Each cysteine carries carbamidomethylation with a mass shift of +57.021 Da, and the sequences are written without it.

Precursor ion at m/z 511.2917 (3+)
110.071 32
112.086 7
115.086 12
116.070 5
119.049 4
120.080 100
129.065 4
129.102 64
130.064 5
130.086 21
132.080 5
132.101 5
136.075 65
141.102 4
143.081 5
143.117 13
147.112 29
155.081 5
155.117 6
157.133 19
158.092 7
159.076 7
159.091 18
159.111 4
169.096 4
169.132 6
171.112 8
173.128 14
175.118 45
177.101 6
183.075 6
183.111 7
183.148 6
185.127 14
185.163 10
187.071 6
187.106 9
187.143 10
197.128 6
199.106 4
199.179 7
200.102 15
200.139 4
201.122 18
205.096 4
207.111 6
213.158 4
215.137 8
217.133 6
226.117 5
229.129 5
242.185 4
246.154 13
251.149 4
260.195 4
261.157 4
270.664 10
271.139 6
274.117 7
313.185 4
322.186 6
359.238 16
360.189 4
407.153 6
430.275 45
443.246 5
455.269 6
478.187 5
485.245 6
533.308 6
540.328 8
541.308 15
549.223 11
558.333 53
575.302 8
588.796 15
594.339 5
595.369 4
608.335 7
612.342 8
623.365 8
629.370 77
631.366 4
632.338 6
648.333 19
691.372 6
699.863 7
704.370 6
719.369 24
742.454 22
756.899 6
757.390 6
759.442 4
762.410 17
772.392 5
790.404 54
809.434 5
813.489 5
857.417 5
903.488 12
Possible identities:
* KISGFDAAIAQALAR [99%]
Chemical formula: C68H114N20O20; Monoisotopic mass: 1530.8518 Da; Precursor mass error: +0.9 ppm; Explained intensity: 56%; Backbone bonds with an ion: 11 of 14; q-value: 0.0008; Measured neutral mass: 1530.853 Da
Assigned peaks: immonium F 120.080; y6 629.370; b8 790.404; y5 558.333; y1 175.118; y4 430.275; b7 719.369; y7 742.454; internal AI-CO 157.133; b6 648.333; internal IS 201.122; a8 762.410; y3 359.238; internal AQ 200.102; y5-NH3 541.308; internal AI 185.127; internal IS-CO 173.128; y2 246.154; b9 903.488; internal AA-CO 115.086; y6-NH3 612.342; y1-NH3 158.092; immonium R-NH3 112.086; internal DA-CO 159.076; internal IS-H2O 183.111; internal GF-CO 177.101; internal AQA 271.139; a7 691.372; internal DA 187.071; internal SGFD 407.153; b5 533.308; b8-H2O 772.392; y8 813.489; b9-H2O(2+) 443.246; internal AA 143.081; y2-NH3 229.129; b7(2+) 360.189; internal GF 205.096; internal IAQ 313.185; b2 242.185

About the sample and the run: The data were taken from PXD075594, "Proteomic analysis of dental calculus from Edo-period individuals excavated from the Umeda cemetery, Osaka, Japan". Sample details: organism: Homo sapiens; material: dental calculus (archaeological). Cleaved with trypsin. Instrument: Q Exactive Plus; fragmentation: HCD.